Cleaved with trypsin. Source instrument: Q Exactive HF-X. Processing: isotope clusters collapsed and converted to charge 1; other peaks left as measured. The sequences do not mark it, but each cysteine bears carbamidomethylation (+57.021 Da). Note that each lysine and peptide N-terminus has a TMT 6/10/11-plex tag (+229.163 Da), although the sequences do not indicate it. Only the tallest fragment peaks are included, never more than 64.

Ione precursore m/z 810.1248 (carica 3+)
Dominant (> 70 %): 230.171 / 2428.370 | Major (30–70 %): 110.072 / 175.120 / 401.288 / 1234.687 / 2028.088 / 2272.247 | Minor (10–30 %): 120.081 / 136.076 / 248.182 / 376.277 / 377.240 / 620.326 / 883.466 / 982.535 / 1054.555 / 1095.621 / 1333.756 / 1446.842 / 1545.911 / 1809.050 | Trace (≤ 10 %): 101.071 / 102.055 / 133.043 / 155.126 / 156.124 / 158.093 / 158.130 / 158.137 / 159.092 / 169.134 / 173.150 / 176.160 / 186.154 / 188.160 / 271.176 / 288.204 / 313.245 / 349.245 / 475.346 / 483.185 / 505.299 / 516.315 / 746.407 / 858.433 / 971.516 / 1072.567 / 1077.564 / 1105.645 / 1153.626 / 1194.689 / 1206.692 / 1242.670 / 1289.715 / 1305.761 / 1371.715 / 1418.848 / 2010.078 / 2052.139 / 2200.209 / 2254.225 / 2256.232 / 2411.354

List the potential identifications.
- FQDAGKEVIVHTEDIIR (99%)

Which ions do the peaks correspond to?
230.171 [whole tag] | 2428.370 [parent] | 110.072 [H immonium] | 175.120 [y1] | 401.288 [y3] | 2028.088 [b14] | 1234.687 [b7] | 1446.842 [b9] | 620.326 [b3] | 1333.756 [b8] | 1545.911 [b10] | 1809.050 [y14] | 120.081 [F immonium] | 883.466 [y7] | 377.240 [b1] | 982.535 [y8] | 1095.621 [y9] | 1305.761 [a8] | 746.407 [y6] | 1206.692 [a7] | 516.315 [y4] | 349.245 [a1] | 1194.689 [y10] | 101.071 [Q immonium] | 1105.645 [b6] | 2010.078 [b14-H2O] | 1418.848 [a9] | 102.055 [E immonium] | 505.299 [b2] | 158.093 [y1-NH3] | 483.185 [int(HTED)] | 288.204 [y2] | 271.176 [y2-NH3] | 2052.139 [y16]

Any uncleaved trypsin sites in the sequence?
Uncut after K6; total 1.